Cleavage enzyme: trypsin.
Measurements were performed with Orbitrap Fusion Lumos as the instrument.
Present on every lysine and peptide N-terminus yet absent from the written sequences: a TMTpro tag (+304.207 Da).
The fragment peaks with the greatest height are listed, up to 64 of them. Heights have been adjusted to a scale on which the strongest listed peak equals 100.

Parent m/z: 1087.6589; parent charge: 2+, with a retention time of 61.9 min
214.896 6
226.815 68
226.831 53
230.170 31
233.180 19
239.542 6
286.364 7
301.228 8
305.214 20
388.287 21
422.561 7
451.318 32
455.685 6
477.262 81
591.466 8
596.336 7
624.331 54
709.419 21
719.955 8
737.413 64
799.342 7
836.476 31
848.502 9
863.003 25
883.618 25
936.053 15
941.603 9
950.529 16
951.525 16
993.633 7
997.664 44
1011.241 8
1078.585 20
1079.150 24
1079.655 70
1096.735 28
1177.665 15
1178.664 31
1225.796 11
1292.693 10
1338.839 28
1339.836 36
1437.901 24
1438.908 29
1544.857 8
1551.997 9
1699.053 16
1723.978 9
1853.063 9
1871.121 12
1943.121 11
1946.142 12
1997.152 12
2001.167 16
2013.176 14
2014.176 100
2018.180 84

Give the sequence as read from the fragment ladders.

For the precursor at m/z 1087.6589 in charge state 2+, the neutral mass is 2173.303 Da.

y ions: C-terminus first, starting mass water plus a proton (19.018):
y1 451.318: +432.300 = K(+304.21)
y2 883.618: +432.300 = K(+304.21)
y3 997.664: +114.046 = N
y4 1096.735: +99.071 = V
y6 1338.839: +242.104 = a gap, perhaps N + Q
y7 1437.901: +99.062 = V
Gap between the last y ion and the whole peptide (MH+): 736.41 = residues left unassigned

In the b series, reading runs from the N-terminus and begins at a proton (1.007):
b2 477.262: +476.255 = a gap, perhaps D + G, after taking off the terminal +304.21
b3 624.331: +147.069 = F
b4 737.413: +113.082 = L/I
b5 836.476: +99.063 = V
b6 950.529: +114.053 = N
b7 1078.585: +128.056 = Q
b8 1177.665: +99.080 = V
Final b -> MH+ less water: 978.63 = residues left unassigned

Partial sequence: [476.255 Da]FLVNQVNKK. L = Leu or Ile.

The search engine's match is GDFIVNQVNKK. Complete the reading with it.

476.255: (tmtpro)-GD, 476.256 by calculation
Total: 2173.304 Da calculated, 2173.303 Da from the precursor.

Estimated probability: 0.99
Ions assigned:
* 305.214 = intact tag
* 451.318 = y1
* 477.262 = b2
* 596.336 = a3
* 624.331 = b3
* 709.419 = a4
* 737.413 = b4
* 836.476 = b5
* 883.618 = y2
* 950.529 = b6
* 951.525 = b6 M+1
* 997.664 = y3
* 1078.585 = b7
* 1079.150 = precursor-NH3++
* 1096.735 = y4
* 1177.665 = b8
* 1338.839 = y6
* 1339.836 = y6 M+1
* 1437.901 = y7
* 1438.908 = y7 M+1
* 1723.978 = b10